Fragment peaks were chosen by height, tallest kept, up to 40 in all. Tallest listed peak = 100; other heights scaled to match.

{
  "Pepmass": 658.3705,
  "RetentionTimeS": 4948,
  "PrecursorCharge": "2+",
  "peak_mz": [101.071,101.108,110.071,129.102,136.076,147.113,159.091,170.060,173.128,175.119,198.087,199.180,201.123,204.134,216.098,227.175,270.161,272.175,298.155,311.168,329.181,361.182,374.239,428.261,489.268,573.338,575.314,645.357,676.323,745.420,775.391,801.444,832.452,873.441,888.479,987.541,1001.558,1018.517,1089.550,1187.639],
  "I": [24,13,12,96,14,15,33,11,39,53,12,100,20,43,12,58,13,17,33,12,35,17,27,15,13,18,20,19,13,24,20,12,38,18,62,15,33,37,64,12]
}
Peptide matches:
1. KWISGVGVDGIGK (prob. 99%)
Modified residues: none
Calculated monoisotopic mass: 1314.7296 Da
Share of listed intensity explained: 37%
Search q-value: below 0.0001
Protein match: Ribulose bisphosphate carboxylase/oxygenase activase, chloroplastic (RCA11, D4N5G3)
Protein positions: 364-376
Taxon: Glycine max
Neutral mass: 1314.726 Da
Fragment annotation: y1 at 147.11, y2 at 204.13, y4 at 374.24, y5 at 489.27, y7 at 645.36, y9 at 801.44, y10 at 888.48, y11 at 1001.56, y12 at 1187.64, b3 at 428.26, y1-H2O at 129.10, b2-NH3 at 298.16, a1 at 101.11, immonium W at 159.09
Probably mixed in: LLAGESGITAIDR, 2+, precursor 658.37. Ions: y1 at 175.12, b2 at 227.18, y5 at 575.31, y7 at 745.42, y8 at 832.45, y10 at 1018.52, y11 at 1089.55

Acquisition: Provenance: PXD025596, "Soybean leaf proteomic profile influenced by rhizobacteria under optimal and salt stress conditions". Taxonomy: Glycine max. Protein cleavage by trypsin. Measured on Q Exactive HF.